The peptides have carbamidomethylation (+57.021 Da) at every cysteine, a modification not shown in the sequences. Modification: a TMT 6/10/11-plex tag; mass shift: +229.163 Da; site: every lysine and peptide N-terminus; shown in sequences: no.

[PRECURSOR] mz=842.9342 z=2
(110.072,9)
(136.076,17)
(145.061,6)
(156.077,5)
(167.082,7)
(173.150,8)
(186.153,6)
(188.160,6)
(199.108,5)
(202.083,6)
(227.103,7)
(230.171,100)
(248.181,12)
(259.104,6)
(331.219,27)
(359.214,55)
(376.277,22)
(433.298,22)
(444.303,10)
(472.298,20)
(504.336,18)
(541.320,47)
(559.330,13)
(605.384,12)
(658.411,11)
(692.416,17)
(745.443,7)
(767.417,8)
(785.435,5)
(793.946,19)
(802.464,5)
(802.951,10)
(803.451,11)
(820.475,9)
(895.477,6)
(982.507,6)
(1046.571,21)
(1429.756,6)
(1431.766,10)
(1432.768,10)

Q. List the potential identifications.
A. ELS(ph)PEQSTAGK (very strong, 99%)

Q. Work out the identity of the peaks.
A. y(1) 376.277; y(2) 433.298; y(3) 504.336; y(4) 605.384; y(5) 692.416; y(6) 820.475; y(8) 1046.571; b(1) 359.214; b(2) 472.298; y(6)-H2O 802.464; y(6)-NH3 803.451; b(3)-H3PO4 541.320; b(5)-H3PO4 767.417; b(6)-H3PO4 895.477; b(7)-H3PO4 982.507; a(1) 331.219; a(2) 444.303; precursor-H3PO4²⁺ 793.946; internal PE-CO 199.108; internal PE 227.103; tag ion 230.171